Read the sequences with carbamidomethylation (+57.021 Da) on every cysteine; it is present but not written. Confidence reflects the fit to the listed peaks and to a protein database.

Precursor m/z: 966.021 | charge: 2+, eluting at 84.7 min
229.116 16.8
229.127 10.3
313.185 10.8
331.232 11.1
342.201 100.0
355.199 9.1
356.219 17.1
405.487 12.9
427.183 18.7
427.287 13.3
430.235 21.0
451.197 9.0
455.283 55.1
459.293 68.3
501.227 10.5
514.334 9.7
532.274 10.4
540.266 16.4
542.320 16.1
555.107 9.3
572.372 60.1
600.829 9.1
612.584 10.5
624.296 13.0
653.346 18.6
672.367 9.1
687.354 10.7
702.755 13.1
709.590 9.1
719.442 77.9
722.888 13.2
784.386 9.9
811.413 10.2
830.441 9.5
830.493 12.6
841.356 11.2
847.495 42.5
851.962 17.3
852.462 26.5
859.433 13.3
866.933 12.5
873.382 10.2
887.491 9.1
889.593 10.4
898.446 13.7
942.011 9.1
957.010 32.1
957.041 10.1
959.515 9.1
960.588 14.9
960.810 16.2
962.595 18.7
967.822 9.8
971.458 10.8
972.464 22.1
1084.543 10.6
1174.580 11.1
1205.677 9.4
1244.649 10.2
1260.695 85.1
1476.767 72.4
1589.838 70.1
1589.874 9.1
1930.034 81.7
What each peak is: 331.232 [y3+], 459.293 [y4+], 572.372 [y5+], 719.442 [y6+], 847.495 [y7+], 960.588 [y8+], 1260.695 [y11+], 1476.767 [y13+], 1589.838 [y14+], 851.962 [y15++], 229.116 [b2+], 342.201 [b3+], 455.283 [b4+], 542.320 [b5+], 971.458 [b9+], 1084.543 [b10+], 653.346 [b6-H2O+], 427.287 [a4+], 957.010 [p-H2O++], 313.185 [int QLA], 356.219 [int EIL], 852.462 [y15++ iso1]
Plausible peptides:
* VEILSEGNELQFIQLAK - 0.99
PTMs: none | Elemental formula: C87H143N21O28 | Theoretical neutral mass: 1930.0411 Da | Matched intensity: 60% | Bonds covered: 11 of 16 | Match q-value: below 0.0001 | Protein match: Rac GTPase-activating protein 1 (RACGAP1, E1BJP2) | Position in protein: 44-60 | Protein's organism: Bos taurus | Measured neutral mass: 1930.027 Da | Order taken from the database: V1-E2, G7-E9, L15-K17

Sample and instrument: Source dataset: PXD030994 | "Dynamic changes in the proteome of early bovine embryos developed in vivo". Species sampled: Bos taurus. The study follows proteome changes across preimplantation development of bovine embryos produced in vivo in superovulated, inseminated donor cows. Pools of embryos at successive stages (8-12 cell, morula, compact morula, blastocyst in these runs) were compared by label-free spectral counting, with pairwise comparisons between consecutive stages. Sample conditions: strain: Holstein (donor dams); material: pooled embryos; setting: developed in vivo; time: 8-12 cell stage. Digestion protease: trypsin. Source instrument: timsTOF Pro.